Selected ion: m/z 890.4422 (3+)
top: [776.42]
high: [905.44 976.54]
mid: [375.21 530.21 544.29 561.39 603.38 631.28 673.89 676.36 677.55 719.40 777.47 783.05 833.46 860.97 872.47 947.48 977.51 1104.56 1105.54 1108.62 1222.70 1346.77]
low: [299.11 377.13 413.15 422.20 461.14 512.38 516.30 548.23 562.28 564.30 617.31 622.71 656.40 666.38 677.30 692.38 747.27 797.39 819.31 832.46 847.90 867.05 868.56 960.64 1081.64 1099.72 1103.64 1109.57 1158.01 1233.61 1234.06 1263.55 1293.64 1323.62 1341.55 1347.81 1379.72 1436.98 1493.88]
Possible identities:
  TLTDISFQNNVLFAEAEPDFELR (good, 90%)
Mods: none; Mass error: +1.0 ppm; Matched intensity: 56%; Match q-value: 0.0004; Residues the ladder does not order: T1-I5, F7-V11, P18-D19, F20-R23
Peak assignments:
413.15: b4-H2O
516.30: a5
544.29: b5
564.30: y4
603.38: a6
617.31: b11(2+)
631.28: b6
673.89: b12(2+)
776.42: y6
777.47: y6 M+1
783.05: b14(2+)
905.44: y7
947.48: b17(2+)
976.54: y8
977.51: y8 M+1
1105.54: y9
1233.61: b11
1323.62: y11
1346.77: b12
1347.81: b12 M+1
1493.88: b13

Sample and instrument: The sample was taken from Mus musculus. Sample conditions: strain: B16F10; material: cells; genotype: Tet-inducible GFP-Apod. Cleavage enzyme: trypsin. Instrument of acquisition: LTQ Orbitrap Elite. Fragment tolerance: 0.5 m/z.